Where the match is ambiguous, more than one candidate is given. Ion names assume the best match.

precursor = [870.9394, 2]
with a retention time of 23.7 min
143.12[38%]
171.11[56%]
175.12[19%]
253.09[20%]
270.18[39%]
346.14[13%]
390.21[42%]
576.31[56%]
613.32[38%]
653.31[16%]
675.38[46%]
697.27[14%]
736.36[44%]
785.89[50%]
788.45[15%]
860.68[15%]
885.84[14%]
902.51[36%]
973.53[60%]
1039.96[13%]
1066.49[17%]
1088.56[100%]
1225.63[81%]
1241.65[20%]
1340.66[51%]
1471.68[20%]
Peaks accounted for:
  1088.56 y10
  1225.63 y11
  973.53 y9
  576.31 y5
  171.11 b2
  1340.66 y12
  785.89 y14(2+)
  675.38 y6
  736.36 y13(2+)
  390.21 y3
  270.18 b3
  143.12 a2
  613.32 y11(2+)
  902.51 y8
  1471.68 y13
  253.09 DH internal
  175.12 y1
  1066.49 b10
  653.31 b6
  346.14 VMD internal
Candidates, best first:
1) AVVMDHDANIVSVSQR | 99%
Modifications: none; Theoretical neutral mass: 1739.8625 Da; Precursor mass error: +1.0 ppm; Order not shown by the fragments: A1-V2, N9-I10, S12-V13, S14-Q15

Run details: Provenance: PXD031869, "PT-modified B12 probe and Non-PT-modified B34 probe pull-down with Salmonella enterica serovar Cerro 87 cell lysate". The sample is from Salmonella enterica subsp. enterica serovar Cerro. Conditions of this sample: strain: Cerro 87; material: cell lysate pull-down; medium: LB; treatment: PT-modified DNA probe B12 pull-down. The proteins underwent trypsin digestion. The measurements were made on Q Exactive.